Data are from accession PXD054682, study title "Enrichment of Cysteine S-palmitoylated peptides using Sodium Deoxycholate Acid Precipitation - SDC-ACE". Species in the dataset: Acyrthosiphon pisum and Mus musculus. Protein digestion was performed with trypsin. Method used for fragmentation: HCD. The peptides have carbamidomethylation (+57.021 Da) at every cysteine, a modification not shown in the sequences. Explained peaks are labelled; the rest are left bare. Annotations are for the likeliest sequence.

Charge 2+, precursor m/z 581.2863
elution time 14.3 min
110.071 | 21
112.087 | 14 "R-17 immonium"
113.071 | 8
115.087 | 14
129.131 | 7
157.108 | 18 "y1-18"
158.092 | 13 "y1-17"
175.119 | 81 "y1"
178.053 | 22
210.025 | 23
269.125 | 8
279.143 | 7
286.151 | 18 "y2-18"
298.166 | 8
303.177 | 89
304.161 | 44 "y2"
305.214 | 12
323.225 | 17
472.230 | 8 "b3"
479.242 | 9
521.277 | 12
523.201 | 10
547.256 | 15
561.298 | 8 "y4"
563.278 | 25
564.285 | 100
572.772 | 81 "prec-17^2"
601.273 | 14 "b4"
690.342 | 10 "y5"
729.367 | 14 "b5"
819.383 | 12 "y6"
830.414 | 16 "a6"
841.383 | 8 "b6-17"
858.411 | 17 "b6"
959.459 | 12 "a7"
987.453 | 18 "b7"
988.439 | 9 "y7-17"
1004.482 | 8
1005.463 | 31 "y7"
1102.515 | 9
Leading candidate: RWEEKEER, probability 99%
Mods: none
Formula: C49H76N16O17
Error: +0.5 ppm
Intensity explained: 51%
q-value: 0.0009
Taxon: Mus musculus
Measured neutral mass: 1160.558 Da
Residues whose order the peaks leave open: none